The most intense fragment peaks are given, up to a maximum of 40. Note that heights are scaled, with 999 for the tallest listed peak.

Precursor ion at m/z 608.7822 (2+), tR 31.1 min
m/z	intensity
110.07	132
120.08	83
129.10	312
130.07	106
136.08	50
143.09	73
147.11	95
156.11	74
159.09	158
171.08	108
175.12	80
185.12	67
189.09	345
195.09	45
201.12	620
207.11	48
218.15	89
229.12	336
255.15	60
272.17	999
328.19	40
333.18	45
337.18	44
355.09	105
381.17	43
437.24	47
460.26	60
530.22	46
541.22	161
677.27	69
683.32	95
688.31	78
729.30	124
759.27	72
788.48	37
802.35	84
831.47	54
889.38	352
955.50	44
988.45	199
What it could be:
1. DIVSNWDDPR - 99%
PTMs: none
Precursor error: -1.8 ppm
Backbone bonds with an ion: 6 of 9
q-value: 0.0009
Precursor neutral mass: 1215.550 Da
Annotated peaks: 159.09 [Imm-W]; 175.12 [y1+]; 201.12 [a2+]; 255.15 [y2-NH3+]; 272.17 [y2+]; 328.19 [b3+]; 688.31 [y5+]; 802.35 [y6+]; 889.38 [y7+]; 988.45 [y8+]

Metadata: Digestion was done with trypsin.